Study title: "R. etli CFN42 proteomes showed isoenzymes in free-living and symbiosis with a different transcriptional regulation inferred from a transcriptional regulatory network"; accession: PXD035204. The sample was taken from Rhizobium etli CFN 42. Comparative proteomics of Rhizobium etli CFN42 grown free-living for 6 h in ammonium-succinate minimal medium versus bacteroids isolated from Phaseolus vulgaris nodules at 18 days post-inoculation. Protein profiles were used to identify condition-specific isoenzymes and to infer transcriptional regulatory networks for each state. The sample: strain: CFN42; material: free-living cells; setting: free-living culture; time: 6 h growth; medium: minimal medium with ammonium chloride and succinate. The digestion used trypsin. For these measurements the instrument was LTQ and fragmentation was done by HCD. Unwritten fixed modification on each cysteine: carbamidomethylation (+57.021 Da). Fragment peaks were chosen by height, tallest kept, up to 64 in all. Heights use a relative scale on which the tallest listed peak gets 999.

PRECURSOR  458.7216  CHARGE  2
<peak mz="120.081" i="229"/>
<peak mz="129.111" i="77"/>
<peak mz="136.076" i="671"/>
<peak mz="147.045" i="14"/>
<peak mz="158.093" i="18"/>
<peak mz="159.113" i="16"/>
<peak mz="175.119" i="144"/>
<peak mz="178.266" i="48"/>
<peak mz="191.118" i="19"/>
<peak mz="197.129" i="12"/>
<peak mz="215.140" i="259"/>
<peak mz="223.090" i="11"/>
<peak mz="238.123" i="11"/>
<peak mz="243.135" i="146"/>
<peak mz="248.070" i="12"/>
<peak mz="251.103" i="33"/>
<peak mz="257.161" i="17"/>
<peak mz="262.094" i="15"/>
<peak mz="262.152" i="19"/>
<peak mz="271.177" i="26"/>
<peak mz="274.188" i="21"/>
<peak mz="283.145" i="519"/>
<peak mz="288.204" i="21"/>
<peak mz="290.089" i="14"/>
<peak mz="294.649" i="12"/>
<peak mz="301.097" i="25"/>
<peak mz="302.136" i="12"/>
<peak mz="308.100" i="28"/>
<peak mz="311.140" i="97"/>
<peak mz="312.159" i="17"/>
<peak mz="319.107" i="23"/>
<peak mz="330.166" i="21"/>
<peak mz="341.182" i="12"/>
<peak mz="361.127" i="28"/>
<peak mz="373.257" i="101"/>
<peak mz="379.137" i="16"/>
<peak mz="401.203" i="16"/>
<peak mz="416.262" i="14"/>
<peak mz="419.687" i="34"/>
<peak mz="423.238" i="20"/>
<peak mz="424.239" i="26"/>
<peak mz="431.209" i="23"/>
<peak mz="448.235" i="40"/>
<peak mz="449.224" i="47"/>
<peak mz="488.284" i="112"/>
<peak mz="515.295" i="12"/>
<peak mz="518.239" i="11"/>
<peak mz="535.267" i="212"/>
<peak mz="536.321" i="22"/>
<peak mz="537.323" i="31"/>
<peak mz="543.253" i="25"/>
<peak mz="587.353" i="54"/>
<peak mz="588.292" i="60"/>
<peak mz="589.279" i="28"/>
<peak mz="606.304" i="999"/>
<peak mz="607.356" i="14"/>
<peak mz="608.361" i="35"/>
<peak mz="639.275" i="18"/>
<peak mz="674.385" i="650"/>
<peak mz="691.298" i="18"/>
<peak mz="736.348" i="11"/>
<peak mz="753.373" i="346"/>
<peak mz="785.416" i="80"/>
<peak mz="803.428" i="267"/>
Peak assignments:
175.119  y1
288.204  y2
448.235  y3
535.267  y4
606.304  y5
753.373  y6
311.140  b2
158.093  y1-NH3
271.177  y2-NH3
431.209  y3-NH3
518.239  y4-NH3
588.292  y5-H2O
589.279  y5-NH3
294.649  y5-H2O++
736.348  y6-NH3
283.145  a2
248.070  internal-SC
301.097  internal-ASC-H2O
319.107  internal-ASC
120.081  immonium F
136.076  immonium Y
Proposed peptides:
  YFASCIR, probability 99%
Mods: only the fixed ones | Calculated monoisotopic mass: 915.4273 Da | Cleavages seen: 6 of 6 | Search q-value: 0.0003 | Protein match: Aldehyde dehydrogenase (RHE_CH03723, Q2K3V8) | Location: 123-129